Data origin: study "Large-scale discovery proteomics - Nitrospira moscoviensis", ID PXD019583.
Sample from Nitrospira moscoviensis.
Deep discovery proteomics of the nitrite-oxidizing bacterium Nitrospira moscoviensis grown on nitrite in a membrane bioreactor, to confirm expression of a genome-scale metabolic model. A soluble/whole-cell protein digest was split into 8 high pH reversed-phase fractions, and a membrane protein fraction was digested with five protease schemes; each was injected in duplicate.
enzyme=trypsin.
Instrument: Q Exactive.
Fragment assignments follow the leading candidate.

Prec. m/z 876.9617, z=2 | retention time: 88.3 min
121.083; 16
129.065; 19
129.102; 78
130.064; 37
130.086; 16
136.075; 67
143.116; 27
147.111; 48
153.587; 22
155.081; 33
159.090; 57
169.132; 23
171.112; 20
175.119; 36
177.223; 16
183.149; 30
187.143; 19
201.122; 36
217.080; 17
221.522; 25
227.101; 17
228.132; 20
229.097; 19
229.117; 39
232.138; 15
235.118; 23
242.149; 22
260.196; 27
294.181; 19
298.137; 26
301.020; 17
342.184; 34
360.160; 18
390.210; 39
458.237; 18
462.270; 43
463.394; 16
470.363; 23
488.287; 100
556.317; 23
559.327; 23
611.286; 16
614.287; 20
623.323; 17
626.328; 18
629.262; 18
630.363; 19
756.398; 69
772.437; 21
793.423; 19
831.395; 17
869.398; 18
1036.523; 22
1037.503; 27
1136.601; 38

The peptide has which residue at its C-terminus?
K = lysine.

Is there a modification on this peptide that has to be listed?
No, nothing to report.

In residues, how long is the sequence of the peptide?
Number of residues: 16.

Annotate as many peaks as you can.
y1-H2O+ (129.102), y1-NH3+ (130.086), immonium Y (136.075), a2+ (143.116), y1+ (147.111), b2+ (171.112), y2+ (260.196), int. PMI (342.184), y4+ (488.287), y5+ (559.327), y6+ (630.363), y7+ (793.423), y10+ (1136.601)

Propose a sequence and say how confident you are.
LGMTTITLEYAAPMIK (secure, 99%)